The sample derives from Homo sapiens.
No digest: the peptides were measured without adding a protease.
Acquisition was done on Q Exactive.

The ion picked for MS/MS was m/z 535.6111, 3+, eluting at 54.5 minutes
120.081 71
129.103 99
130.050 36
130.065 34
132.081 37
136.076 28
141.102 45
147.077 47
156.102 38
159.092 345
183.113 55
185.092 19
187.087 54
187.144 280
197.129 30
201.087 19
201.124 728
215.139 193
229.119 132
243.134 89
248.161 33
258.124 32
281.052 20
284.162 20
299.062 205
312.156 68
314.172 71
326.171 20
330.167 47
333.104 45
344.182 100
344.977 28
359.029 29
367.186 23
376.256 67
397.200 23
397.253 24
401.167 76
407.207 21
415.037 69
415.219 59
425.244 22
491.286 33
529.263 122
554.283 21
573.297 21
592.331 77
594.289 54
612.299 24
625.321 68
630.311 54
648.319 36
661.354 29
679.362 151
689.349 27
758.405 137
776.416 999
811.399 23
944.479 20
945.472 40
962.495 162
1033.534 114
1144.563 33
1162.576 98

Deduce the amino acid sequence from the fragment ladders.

The precursor's neutral mass is 1603.811 Da, given m/z 535.6111 and charge 3+.

y ladder, starting at 19.018 for water plus a proton, read from the C-terminus:
y2 248.161: +229.143 = tentatively K + T, order unknown
y3 376.256: +128.095 = K
y4 491.286: +115.030 = D
y5 592.331: +101.045 = T
y6 679.362: +87.031 = S
y7 776.416: +97.054 = P
y8 962.495: +186.079 = W
y9 1033.534: +71.039 = A
y10 1162.576: +129.042 = E
MH+ - last y ion: 442.24 = a gap, not read here

b series | from N-terminus | start H+ (1.007):
b2 229.119: +228.112 = tentatively D + L/I, or E + V, or M + P, order unknown
b3 330.167: +101.048 = T

Between the cleavages of b 330.167 and y 1162.576, by the precursor mass: 113.08 = L/I

These steps get as far as <gap 228.112>TLEAWPSTDK<gap 229.143>, leaving the gaps open. Leu and Ile weigh the same, so both are written L.

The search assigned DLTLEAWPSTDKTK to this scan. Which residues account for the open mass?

- DL: calculated 228.111, observed 228.112
- TK: calculated 229.143, observed 229.143
Calculated mass 1603.809 Da; observed 1603.811 Da.

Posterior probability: 99%
Ions assigned: 248.161 = y2 | 376.256 = y3 | 491.286 = y4 | 592.331 = y5 | 679.362 = y6 | 776.416 = y7 | 962.495 = y8 | 1033.534 = y9 | 1162.576 = y10 | 229.119 = b2 | 330.167 = b3 | 129.103 = y1-H2O | 661.354 = y6-H2O | 758.405 = y7-H2O | 944.479 = y8-H2O | 945.472 = y8-NH3 | 1144.563 = y10-H2O | 312.156 = b3-H2O | 425.244 = b4-H2O | 554.283 = b5-H2O | 625.321 = b6-H2O | 811.399 = b7-H2O | 201.124 = a2 | 185.092 = int. PS | 187.144 = int. LT-CO | 197.129 = int. LT-H2O | 201.087 = int. EA | 215.139 = int. LT | 243.134 = int. LE | 258.124 = int. AW | 314.172 = int. LEA | 326.171 = int. TLE-H2O | 344.182 = int. TLE | 401.167 = int. PSTD | 415.219 = int. TLEA | 529.263 = int. PSTDK | 630.311 = int. PSTDKT | 159.092 = imm(W)